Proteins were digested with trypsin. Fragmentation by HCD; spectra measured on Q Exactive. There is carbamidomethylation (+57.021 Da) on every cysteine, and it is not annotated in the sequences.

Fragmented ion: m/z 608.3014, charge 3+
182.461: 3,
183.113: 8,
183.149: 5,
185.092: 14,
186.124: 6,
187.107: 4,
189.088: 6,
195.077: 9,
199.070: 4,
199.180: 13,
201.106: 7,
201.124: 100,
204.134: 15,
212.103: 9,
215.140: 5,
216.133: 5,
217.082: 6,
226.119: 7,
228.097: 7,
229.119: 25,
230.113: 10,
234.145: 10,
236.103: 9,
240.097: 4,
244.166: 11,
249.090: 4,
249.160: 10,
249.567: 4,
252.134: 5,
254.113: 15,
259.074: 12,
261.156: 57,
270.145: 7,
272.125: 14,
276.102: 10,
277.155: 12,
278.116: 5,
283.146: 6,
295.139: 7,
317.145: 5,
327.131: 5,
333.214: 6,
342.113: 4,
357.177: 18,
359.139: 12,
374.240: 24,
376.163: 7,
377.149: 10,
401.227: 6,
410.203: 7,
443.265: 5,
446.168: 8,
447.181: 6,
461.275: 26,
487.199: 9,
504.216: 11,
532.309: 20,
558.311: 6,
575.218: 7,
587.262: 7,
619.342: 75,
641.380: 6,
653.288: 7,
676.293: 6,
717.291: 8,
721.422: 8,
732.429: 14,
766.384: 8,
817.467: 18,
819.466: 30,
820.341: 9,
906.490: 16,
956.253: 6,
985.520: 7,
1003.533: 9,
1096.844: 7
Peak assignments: {"201.124": "a2", "619.342": "y7", "261.156": "y3", "819.466": "y9", "461.275": "y5", "229.119": "b2", "374.240": "y4", "532.309": "y6", "357.177": "b3", "906.490": "y10", "204.134": "y2", "254.113": "int(SPS-H2O)", "272.125": "int(SPS)", "185.092": "int(SP)", "732.429": "y8", "359.139": "int(QM[Oxidation]T-H2O)", "504.216": "b4", "377.149": "int(QM[Oxidation]T)", "276.102": "int(QM[Oxidation])", "230.113": "int(TQ)", "212.103": "int(TQ-H2O)", "1003.533": "y11", "401.227": "y9-H2O 2+", "186.124": "y2-H2O", "317.145": "int(TQS)", "443.265": "y5-H2O", "187.107": "y2-NH3", "249.090": "int(M[Oxidation]T)"}
Peptide: DIQM[Oxidation]TQSPSSLSASLGGK
Match probability: 99%
Modified residues: oxidation on M4 | Chemical formula: C74H127N21O30S | Calculated mass: 1821.8778 Da | Intensity explained: 62% | Bond coverage: 13 of 17 | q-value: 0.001 | Cleavage: one end was not made by the enzyme